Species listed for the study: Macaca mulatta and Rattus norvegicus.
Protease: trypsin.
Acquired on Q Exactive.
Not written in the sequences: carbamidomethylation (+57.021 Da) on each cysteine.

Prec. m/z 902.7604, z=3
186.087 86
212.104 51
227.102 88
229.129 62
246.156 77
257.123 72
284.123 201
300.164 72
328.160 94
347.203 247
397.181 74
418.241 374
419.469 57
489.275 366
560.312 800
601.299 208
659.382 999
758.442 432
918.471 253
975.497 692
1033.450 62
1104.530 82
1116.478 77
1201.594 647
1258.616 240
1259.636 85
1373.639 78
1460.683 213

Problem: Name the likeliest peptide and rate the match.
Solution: GAGAASSTDSLDTLSNGPEGCVVAAATAR
Posterior probability: 99%
Runners-up: -

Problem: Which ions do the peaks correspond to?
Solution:
mz,ion
659.382,y7
560.312,y6
975.497,y10
1201.594,y12
758.442,y8
418.241,y4
489.275,y5
918.471,y9
347.203,y3
1258.616,y13
601.299,y12^2
284.123,internal-GPE
328.160,b5
227.102,internal-PE
186.087,b3
1104.530,y11
246.156,y2
1116.478,b13-H2O
397.181,b6-H2O
300.164,a5
257.123,b4
229.129,y2-NH3
1033.450,b12